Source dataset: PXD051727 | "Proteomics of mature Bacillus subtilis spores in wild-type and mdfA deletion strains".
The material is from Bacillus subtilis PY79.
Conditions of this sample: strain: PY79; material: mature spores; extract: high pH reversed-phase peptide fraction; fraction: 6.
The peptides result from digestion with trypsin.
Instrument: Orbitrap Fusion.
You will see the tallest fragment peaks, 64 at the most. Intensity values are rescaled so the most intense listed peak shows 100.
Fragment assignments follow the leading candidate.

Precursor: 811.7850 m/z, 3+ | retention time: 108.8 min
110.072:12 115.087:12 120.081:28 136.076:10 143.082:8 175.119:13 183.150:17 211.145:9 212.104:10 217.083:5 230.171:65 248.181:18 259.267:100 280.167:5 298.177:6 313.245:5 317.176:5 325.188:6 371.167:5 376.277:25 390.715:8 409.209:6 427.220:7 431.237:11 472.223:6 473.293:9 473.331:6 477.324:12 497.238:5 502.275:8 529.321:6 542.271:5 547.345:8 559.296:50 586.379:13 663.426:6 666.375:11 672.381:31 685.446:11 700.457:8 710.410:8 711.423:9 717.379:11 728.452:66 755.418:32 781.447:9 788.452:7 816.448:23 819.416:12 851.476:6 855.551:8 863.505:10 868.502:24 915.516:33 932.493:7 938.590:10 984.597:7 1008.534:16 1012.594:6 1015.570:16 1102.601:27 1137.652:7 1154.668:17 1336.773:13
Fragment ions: 376.277 -> y1 +K(tmt), 477.324 -> y2 +T, 663.426 -> y4 +SV, 863.505 -> y6 +AE, 717.379 -> b5, 816.448 -> b6 +V, 915.516 -> b7 +V, 788.452 -> a6, 120.081 -> imm. F, 230.171 -> intact tag
Suggested sequence: (tmt)-GEPFGVVPNIM(ox)AIAESVTK(tmt), 0.90
Mods: a TMT 6/10/11-plex tag on the N-terminus, oxidation on M11 and a TMT 6/10/11-plex tag on K19; Calculated monoisotopic mass: 2432.3391 Da; Precursor error: -2.4 ppm; Share of listed intensity explained: 23%; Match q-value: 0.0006; Protein match: Thymidine kinase (tdk, Q03221); Neutral mass: 2432.333 Da